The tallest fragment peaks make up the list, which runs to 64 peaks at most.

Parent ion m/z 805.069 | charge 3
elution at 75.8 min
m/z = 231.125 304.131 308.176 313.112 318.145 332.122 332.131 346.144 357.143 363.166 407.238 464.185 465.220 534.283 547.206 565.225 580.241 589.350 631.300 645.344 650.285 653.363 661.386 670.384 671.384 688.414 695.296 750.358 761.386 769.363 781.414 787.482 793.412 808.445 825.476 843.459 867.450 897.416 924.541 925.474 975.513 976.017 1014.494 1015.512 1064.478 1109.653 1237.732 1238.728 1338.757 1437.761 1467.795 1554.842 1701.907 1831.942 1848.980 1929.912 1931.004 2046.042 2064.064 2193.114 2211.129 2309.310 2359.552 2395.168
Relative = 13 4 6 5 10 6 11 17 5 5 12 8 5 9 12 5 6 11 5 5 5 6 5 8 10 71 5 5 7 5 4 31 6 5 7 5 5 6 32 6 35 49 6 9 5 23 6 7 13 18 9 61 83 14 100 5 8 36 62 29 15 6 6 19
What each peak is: y6 = 688.414, y7 +V = 787.482, y8 +H = 924.541, y10 +GK = 1109.653, y12 +GA = 1237.732, y13 +T = 1338.757, y14 +E = 1467.795, y15 +S = 1554.842, y16 +F = 1701.907, y17 +F = 1848.980, y18++ +T = 975.513, y19 +N = 2064.064, y20 +F = 2211.129, b5 = 565.225, y6-NH3 = 671.384, y17-NH3 = 1831.942, y19-H2O = 2046.042, y20-H2O = 2193.114, b3-H2O = 332.122, FNT internal = 363.166, y18++ iso1 = 976.017, y12 iso1 = 1238.728
Peptide candidates:
- DSFNTFFSETGAGKHVPRAVFV (near certain, 99%)
Mods: none
Monoisotopic mass: 2412.1862 Da
Explained intensity: 69%
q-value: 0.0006
Measured neutral mass: 2412.185 Da
Residues whose order the peaks leave open: D1-S2, G11-A12, G13-K14, P17-V22

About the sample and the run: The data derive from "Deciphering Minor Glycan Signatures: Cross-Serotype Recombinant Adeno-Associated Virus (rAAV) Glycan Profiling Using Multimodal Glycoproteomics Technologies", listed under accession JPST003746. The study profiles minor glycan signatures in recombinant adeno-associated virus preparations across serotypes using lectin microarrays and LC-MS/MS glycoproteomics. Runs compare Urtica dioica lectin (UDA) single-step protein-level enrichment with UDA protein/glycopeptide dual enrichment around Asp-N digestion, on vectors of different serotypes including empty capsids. Sample conditions: organism: adeno-associated virus (recombinant vector); strain: AAV serotype 5; material: purified recombinant AAV vector preparation. The digest was prepared with Asp-N. The mass spectrometer was timsTOF fleX MALDI-2.